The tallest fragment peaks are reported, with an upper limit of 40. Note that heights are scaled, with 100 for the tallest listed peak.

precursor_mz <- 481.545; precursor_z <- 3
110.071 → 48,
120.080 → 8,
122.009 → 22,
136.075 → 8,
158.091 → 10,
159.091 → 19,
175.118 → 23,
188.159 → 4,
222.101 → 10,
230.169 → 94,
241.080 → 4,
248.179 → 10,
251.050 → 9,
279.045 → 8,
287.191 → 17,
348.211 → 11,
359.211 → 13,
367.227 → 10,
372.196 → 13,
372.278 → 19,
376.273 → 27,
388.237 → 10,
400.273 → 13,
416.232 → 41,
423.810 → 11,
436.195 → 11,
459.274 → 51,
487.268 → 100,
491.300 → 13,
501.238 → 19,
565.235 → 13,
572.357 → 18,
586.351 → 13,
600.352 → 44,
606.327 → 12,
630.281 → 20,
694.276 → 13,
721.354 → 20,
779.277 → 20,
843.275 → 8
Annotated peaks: 175.118 is y1 +R, 436.195 is y3 +NM[Oxidation], 565.235 is y4 +E, 694.276 is y5 +E, 843.275 is y6 +C[Methylthio], 359.211 is b1 +[TMT6plex]-E, 416.232 is b2 +G, 487.268 is b3 +A, 600.352 is b4 +L, 158.091 is y1-NH3, 372.196 is y3-CH4SO, 501.238 is y4-CH4SO, 630.281 is y5-CH4SO, 779.277 is y6-CH4SO, 388.237 is a2, 459.274 is a3, 572.357 is a4, 251.050 is internal C[Methylthio]E-CO, 279.045 is internal C[Methylthio]E, 230.169 is cleaved tag
Match: [TMT6plex]-EGALC[Methylthio]EENM[Oxidation]R 0.99
Mods: a TMT 6/10/11-plex tag on the N-terminus, methylthio (MMTS) blocking on C5 and oxidation on M9
Calculated mass: 1441.6203 Da

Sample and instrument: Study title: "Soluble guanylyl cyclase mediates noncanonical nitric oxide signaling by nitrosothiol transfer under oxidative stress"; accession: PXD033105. Species in the dataset: Mus musculus and Rattus norvegicus. The study asks how soluble guanylyl cyclase (GC1) alpha subunit transfers nitrosothiols to other proteins (transnitrosation) under oxidative stress, including to oxidized thioredoxin 1 and RhoA. Cysteine S-nitrosation targets were identified by TMT-labelled quantitative proteomics with biotin-switch enrichment of modified peptides. Protease: trypsin. Acquired on Q Exactive HF.